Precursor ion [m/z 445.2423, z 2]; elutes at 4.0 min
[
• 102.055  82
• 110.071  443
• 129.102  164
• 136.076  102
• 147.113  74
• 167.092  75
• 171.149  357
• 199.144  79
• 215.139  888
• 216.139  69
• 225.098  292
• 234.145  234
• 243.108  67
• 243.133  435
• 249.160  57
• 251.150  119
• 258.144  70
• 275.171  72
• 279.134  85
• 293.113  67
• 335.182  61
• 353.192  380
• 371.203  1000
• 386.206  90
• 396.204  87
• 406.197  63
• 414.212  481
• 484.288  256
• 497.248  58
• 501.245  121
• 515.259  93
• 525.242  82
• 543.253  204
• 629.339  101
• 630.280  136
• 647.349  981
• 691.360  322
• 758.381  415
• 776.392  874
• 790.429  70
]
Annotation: y1 +K at 147.113 | y2 +S at 234.145 | y3 +H at 371.203 | y4 +I at 484.288 | y5 +Y at 647.349 | y6 +E at 776.392 | b2 +IE at 243.133 | b3 +Y at 406.197 | y1-18 at 129.102 | y3-18 at 353.192 | y5-18 at 629.339 | y6-18 at 758.381 | a2 at 215.139 | internal HS at 225.098 | internal IH at 251.150 | internal EY at 293.113 | internal YIH at 414.212 | internal YIHS at 501.245 | internal EYIH at 543.253 | imm(E) at 102.055 | imm(H) at 110.071 | imm(Y) at 136.076 | a2 iso1 at 216.139
Possible identities:
  IEYIHSK (more likely than not)
  IEYLHSK (less likely)
Precursor neutral mass: 888.470 Da

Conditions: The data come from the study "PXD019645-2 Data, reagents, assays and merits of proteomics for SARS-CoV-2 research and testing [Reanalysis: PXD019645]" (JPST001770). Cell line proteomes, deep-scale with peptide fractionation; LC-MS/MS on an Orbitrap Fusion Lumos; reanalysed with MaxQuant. Proteolysis: trypsin. MS instrument: Orbitrap Fusion Lumos.